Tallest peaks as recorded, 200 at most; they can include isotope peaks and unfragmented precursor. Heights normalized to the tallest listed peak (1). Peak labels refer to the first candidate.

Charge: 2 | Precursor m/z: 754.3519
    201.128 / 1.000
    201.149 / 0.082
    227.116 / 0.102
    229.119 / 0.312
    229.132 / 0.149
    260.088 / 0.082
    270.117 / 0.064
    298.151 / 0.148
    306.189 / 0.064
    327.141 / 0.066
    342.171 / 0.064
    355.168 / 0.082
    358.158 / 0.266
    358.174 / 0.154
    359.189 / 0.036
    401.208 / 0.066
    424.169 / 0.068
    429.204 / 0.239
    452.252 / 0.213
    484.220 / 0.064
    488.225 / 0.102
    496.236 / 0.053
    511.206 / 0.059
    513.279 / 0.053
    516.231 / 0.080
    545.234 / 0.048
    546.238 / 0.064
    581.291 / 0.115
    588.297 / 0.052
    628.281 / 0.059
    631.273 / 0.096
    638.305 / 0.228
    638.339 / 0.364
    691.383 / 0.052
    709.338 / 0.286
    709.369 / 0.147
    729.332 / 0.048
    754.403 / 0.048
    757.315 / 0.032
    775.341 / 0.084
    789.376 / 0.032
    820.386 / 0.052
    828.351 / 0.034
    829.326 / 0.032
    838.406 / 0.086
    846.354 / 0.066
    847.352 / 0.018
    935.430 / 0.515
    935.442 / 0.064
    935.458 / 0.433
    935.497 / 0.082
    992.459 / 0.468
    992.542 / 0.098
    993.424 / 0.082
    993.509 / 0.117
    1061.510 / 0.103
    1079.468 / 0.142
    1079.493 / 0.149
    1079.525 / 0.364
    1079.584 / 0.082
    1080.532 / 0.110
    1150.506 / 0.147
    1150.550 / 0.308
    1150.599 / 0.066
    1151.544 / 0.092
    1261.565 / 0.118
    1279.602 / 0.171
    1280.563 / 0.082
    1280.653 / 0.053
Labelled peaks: 201.128 a(2), 992.459 y(10), 229.119 b(2), 1150.550 y(12), 709.338 y(7), 358.158 b(3), 429.204 b(4), 638.305 y(6), 452.252 y(4), 1279.602 y(13), 1079.493 y(11), 1261.565 y(13)-H2O, 581.291 y(5), 1061.510 y(11)-H2O, 488.225 y(10)-NH3²⁺, 631.273 y(13)-H2O²⁺, 1151.544 y(12)+i, 838.406 y(8), 355.168 y(7)²⁺, 516.231 b(5), 401.208 a(4), 935.442 y(9), 820.386 y(8)-H2O
Call: DIEASGPEAGEFSAK
P(correct): 99%
Molecular formula: C64H98N16O26
Mass error: +3.6 ppm
Precursor neutral mass: 1506.689 Da
Order taken from the database: D1-I2, F12-K15

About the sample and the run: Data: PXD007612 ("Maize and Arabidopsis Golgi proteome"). Species listed for the study: Arabidopsis thaliana and Zea mays. Proteolysis was carried out with trypsin. The peptides were measured on TripleTOF 5600.